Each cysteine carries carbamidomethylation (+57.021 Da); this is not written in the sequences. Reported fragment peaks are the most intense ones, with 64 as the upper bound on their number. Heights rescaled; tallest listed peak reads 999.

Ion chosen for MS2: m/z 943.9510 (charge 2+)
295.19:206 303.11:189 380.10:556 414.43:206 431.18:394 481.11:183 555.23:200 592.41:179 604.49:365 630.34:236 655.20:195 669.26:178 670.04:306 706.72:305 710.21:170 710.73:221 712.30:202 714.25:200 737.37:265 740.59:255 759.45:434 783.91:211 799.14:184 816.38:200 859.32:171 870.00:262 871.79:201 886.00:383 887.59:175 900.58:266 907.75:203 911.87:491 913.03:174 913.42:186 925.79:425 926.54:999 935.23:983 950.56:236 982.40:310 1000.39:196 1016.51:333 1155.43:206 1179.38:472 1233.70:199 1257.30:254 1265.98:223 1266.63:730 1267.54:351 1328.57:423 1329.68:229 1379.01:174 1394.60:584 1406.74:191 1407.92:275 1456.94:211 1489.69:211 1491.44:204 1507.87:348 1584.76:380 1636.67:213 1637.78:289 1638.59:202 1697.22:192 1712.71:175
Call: LHELQSYEQEAQQQR
Confidence in the match: 0.99
Alternatives: none
Theoretical neutral mass: 1885.8919 Da | Mass error: -2.3 ppm | Share of listed intensity explained: 42% | Organism: Prymnesium parvum
Annotation: 303.11 y2 | 431.18 y3 | 630.34 y5 | 759.45 y6 | 1016.51 y8 | 1179.38 y9 | 1266.63 y10 | 1394.60 y11 | 1507.87 y12 | 1636.67 y13 | 380.10 b3 | 1000.39 b8 | 1328.57 b11 | 1584.76 b13 | 1712.71 b14 | 1489.69 y12-H2O | 982.40 b8-H2O | 887.59 y7 or y14 2+ | 935.23 prec-H2O 2+ | 1267.54 y10 iso1 | 1329.68 b11 iso1

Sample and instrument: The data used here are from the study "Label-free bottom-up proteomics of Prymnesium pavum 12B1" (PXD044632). The biological material was derived from Prymnesium parvum. The sample: strain: 12B1; material: lyophilized cell pellet; extract: tryptic peptides (urea/SDS lysate). Protein cleavage by trypsin. Acquisition details: instrument Orbitrap Fusion, fragmentation CID. Low-resolution MS/MS; allow 0.5 m/z on fragment masses.